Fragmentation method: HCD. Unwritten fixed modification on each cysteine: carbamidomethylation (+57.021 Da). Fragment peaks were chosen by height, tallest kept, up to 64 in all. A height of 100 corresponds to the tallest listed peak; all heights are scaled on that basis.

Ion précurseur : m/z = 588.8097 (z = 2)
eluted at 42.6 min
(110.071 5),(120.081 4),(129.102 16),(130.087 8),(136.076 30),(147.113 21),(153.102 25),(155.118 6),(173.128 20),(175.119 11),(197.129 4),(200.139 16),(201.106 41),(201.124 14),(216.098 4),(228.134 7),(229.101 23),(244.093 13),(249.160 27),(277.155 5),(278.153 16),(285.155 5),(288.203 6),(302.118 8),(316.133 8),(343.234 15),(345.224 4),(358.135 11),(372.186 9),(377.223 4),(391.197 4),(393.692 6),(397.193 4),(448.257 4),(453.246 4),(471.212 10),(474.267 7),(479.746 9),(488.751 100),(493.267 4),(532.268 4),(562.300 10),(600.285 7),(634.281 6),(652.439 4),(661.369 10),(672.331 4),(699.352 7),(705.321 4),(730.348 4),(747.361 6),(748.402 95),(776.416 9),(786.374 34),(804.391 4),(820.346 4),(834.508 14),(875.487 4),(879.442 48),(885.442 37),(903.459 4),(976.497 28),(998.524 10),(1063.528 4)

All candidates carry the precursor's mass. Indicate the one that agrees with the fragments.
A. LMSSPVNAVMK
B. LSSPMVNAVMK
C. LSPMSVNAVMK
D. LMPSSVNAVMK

(C)
Matched b and y ions by option: 8 for A, 11 for B, 13 for C and 9 for D.

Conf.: 99%
Peak identities:
147.113 → y1
278.153 → y2
377.223 → y3
448.257 → y4
562.300 → y5
661.369 → y6
748.402 → y7
879.442 → y8
976.497 → y9
488.751 → y9++
1063.528 → y10
532.268 → y10++
201.124 → b2
129.102 → y1-H2O
130.087 → y1-NH3
479.746 → y9-H2O++
173.128 → a2
201.106 → PM-CO internal
229.101 → PM internal
285.155 → VNA internal
316.133 → SPM internal
372.186 → SVNA internal
600.285 → PMSVNA internal